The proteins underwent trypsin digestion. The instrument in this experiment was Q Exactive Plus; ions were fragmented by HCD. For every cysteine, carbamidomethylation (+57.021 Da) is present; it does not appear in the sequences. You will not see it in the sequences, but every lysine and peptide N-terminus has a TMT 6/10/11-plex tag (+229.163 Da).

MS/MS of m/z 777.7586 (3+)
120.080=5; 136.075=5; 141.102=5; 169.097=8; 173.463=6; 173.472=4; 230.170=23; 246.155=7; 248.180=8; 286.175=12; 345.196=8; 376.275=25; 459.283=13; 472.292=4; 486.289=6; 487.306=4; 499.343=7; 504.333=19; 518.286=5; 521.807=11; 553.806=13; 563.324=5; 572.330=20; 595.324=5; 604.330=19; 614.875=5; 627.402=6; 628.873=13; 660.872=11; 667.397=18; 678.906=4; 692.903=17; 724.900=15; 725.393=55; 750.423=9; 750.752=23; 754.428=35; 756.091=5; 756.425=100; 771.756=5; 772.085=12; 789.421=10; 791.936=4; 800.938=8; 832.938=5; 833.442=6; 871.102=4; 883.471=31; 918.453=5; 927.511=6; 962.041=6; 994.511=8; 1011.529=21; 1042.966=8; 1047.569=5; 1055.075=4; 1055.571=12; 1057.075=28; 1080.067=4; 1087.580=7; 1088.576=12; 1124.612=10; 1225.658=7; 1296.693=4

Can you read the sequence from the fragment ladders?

Since the precursor at m/z 777.7586 has charge 3+, its neutral mass is 2330.254 Da.

y series from the C-terminal end, starting value H2O + H+ (19.018):
y1 376.275: +357.257 = K(+229.16)
y2 504.333: +128.058 = Q
y3 667.397: +163.064 = Y
y4 754.428: +87.031 = S
y5 883.471: +129.043 = E
y6 1011.529: +128.058 = Q
y7 1124.612: +113.083 = L/I
y8 1225.658: +101.046 = T
y9 1296.693: +71.035 = A
From: last y ion; to: whole peptide (MH+); difference: 1034.57 = a gap of unknown composition

Combined: [gap 1034.57]ATLQESYQK. These steps give only the mass of each gap. L stands for leucine or isoleucine, which have the same mass.

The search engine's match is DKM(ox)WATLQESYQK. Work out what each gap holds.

The gap of 1034.57 is (tmt)-DK(tmt)M(ox)W, calculated 1034.562.
Calculated mass 2330.255 Da; observed 2330.254 Da.

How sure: 0.99
Peak annotations: y1 = 376.275 | y2 = 504.333 | y3 = 667.397 | y4 = 754.428 | y5 = 883.471 | y6 = 1011.529 | y7 = 1124.612 | y8 = 1225.658 | y9 = 1296.693 | b1 = 345.196 | b4^2 = 518.286 | b5^2 = 553.806 | b6^2 = 604.330 | b7^2 = 660.872 | b8^2 = 724.900 | b9^2 = 789.421 | b10^2 = 832.938 | y2-NH3 = 487.306 | y6-NH3 = 994.511 | b6-H2O^2 = 595.324 | precursor-CH4SO^3 = 756.425 | precursor-H2O^3 = 771.756 | precursor-NH3^3 = 772.085 | int(ATL) = 286.175 | imm(Y) = 136.075 | intact tag = 230.170 | b10^2 isotope = 833.442